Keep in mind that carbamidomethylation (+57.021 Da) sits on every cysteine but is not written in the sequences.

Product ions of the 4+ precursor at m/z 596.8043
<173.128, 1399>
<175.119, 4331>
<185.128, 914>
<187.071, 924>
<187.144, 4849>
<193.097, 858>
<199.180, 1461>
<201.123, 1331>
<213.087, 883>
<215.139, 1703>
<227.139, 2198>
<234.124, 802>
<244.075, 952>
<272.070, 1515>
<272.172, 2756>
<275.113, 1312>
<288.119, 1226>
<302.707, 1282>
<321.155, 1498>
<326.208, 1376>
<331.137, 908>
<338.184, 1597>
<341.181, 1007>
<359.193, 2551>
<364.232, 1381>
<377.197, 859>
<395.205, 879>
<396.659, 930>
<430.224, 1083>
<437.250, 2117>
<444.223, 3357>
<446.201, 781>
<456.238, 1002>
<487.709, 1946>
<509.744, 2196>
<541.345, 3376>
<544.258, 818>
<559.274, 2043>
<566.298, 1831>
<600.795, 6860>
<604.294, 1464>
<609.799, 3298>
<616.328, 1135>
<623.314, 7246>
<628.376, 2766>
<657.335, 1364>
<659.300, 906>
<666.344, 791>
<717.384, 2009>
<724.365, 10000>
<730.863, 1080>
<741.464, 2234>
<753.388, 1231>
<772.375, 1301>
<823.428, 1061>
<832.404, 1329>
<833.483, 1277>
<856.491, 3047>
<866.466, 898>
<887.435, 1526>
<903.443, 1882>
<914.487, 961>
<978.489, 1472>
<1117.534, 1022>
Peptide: ILHEAEGHMVTLETVTGEVYR
P(correct): 99%
Competing matches: nothing close
Modifications: none
Theoretical neutral mass: 2383.1842 Da
Intensity explained: 58%
Bond coverage: 14 of 20
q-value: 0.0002
Protein: Small nuclear ribonucleoprotein Sm D3 (snr-1, Q17348)
Residues: 10-30
Species: Caenorhabditis elegans
Neutral mass: 2383.188 Da
Peaks accounted for:
<173.128, 1399> <int VT-28>
<175.119, 4331> <y1>
<185.128, 914> <?>
<187.071, 924> <int EG>
<187.144, 4849> <int TL-28>
<193.097, 858> <?>
<199.180, 1461> <a2>
<201.123, 1331> <int VT>
<213.087, 883> <?>
<215.139, 1703> <int TL>
<227.139, 2198> <?>
<234.124, 802> <?>
<244.075, 952> <?>
<272.070, 1515> <?>
<272.172, 2756> <?>
<275.113, 1312> <?>
<288.119, 1226> <int TGE>
<302.707, 1282> <?>
<321.155, 1498> <y2-17>
<326.208, 1376> <?>
<331.137, 908> <?>
<338.184, 1597> <y2>
<341.181, 1007> <?>
<359.193, 2551> <int TVTG>
<364.232, 1381> <b3>
<377.197, 859> <?>
<395.205, 879> <?>
<396.659, 930> <?>
<430.224, 1083> <?>
<437.250, 2117> <y3>
<444.223, 3357> <b8^2>
<446.201, 781> <?>
<456.238, 1002> <?>
<487.709, 1946> <?>
<509.744, 2196> <b9^2>
<541.345, 3376> <?>
<544.258, 818> <?>
<559.274, 2043> <b10^2>
<566.298, 1831> <y4>
<600.795, 6860> <b11-18^2>
<604.294, 1464> <?>
<609.799, 3298> <b11^2>
<616.328, 1135> <?>
<623.314, 7246> <y5>
<628.376, 2766> <?>
<657.335, 1364> <b12-18^2>
<659.300, 906> <?>
<666.344, 791> <b12^2>
<717.384, 2009> <?>
<724.365, 10000> <y6>
<730.863, 1080> <b13^2>
<741.464, 2234> <?>
<753.388, 1231> <?>
<772.375, 1301> <b14-18^2>
<823.428, 1061> <y7>
<832.404, 1329> <?>
<833.483, 1277> <?>
<856.491, 3047> <?>
<866.466, 898> <?>
<887.435, 1526> <b8>
<903.443, 1882> <?>
<914.487, 961> <?>
<978.489, 1472> <?>
<1117.534, 1022> <b10>

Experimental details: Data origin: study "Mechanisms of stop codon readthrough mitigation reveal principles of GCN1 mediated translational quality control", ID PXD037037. Species in the dataset: Caenorhabditis elegans and Homo sapiens. Enzyme used for proteolysis: trypsin. Instrument = Q Exactive HF; fragmentation = HCD.